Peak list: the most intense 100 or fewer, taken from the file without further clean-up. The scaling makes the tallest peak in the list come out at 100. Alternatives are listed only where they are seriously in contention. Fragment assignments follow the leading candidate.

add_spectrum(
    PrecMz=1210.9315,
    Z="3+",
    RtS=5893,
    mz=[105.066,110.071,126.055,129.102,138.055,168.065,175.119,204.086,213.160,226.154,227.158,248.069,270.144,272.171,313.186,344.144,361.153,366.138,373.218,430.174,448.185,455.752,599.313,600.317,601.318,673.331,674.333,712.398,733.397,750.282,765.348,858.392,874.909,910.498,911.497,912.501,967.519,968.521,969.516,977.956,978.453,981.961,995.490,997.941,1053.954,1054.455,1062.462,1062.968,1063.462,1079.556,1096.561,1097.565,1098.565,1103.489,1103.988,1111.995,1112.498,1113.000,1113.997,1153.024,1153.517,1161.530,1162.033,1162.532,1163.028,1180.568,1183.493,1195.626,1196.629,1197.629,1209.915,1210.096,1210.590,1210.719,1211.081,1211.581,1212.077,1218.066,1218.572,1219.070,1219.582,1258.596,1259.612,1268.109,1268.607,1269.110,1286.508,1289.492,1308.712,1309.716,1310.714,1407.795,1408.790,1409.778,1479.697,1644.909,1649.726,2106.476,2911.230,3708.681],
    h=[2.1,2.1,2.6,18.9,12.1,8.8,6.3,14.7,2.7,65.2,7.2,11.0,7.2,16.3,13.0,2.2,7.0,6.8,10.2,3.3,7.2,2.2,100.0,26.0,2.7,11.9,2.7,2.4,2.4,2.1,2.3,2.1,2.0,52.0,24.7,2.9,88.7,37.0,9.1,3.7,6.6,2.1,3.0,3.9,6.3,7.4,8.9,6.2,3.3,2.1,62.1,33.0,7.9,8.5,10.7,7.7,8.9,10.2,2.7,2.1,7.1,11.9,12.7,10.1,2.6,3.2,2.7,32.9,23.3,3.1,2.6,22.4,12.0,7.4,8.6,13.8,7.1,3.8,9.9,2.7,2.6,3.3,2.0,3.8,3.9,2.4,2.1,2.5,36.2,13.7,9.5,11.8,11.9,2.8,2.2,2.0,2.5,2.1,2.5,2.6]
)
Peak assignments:
175.119	y1 +R
272.171	y2 +P
373.218	y3 +T
599.313	y5 +PE
712.398	y6 +L
910.498	y8 +PT
455.752	y8 2+
967.519	y9 +G
1096.561	y10 +E
1195.626	y11 +V
1308.712	y12 +L
248.069	b2 +SC(+57.02)
361.153	b3 +L
448.185	b4 +S
673.331	b6 +PK
995.490	b9 +PPQ
1180.568	b11 +GQ
997.941	b18 2+
1062.462	b19 2+ +E
1111.995	b20 2+ +V
1161.530	b21 2+ +V
1218.066	b22 2+ +L
430.174	b4-H2O
1053.954	b19-NH3 2+
1103.489	b20-NH3 2+
1153.024	b21-NH3 2+
1258.596	b23-H2O 2+
1210.590	precursor 3+
213.160	internal-VL
226.154	internal-PK
313.186	internal-SPK
344.144	internal-DEV
227.158	internal-PK isotope
600.317	y5 isotope
601.318	y5 2nd isotope
674.333	b6 isotope
911.497	y8 isotope
912.501	y8 2nd isotope
968.521	y9 isotope
969.516	y9 2nd isotope
1054.455	b19-NH3 2+ isotope
1062.968	b19 2+ isotope
1063.462	b19 2+ 2nd isotope
1097.565	y10 isotope
1098.565	y10 2nd isotope
1103.988	b20-NH3 2+ isotope
1112.498	b20 2+ isotope
1113.000	b20 2+ 2nd isotope
1153.517	b21-NH3 2+ isotope
1162.033	b21 2+ isotope
1162.532	b21 2+ 2nd isotope
1163.028	b21 2+ 3rd isotope
1196.629	y11 isotope
1197.629	y11 2nd isotope
1218.572	b22 2+ isotope
1219.070	b22 2+ 2nd isotope
1219.582	b22 2+ 3rd isotope
1309.716	y12 isotope
1310.714	y12 2nd isotope
Putative IDs:
#1 SC(+57.02)LSPKPPQGQEQQGQEDEVVLVEGPTLPETPR picked at isotope +1 - 0.90
Modified residues: carbamidomethylation on C2
Molecular formula: C154H249N43O56S
Bond coverage: 19 of 32
Protein match: NFATC2-interacting protein (NFATC2IP, Q8NCF5)
Neutral mass: 3629.773 Da (M+1 peak)
Order taken from the database: S1-C2, P5-K6, P7-Q9, G10-Q11, E12-D18, P26-T27, P29-E30

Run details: This one is from Homo sapiens. Sample details: method: strong cation exchange fractionation; extract: strong cation exchange peptide fraction; fraction: SCX fraction 4. The digest was prepared with trypsin. Fragmentation was done with HCD.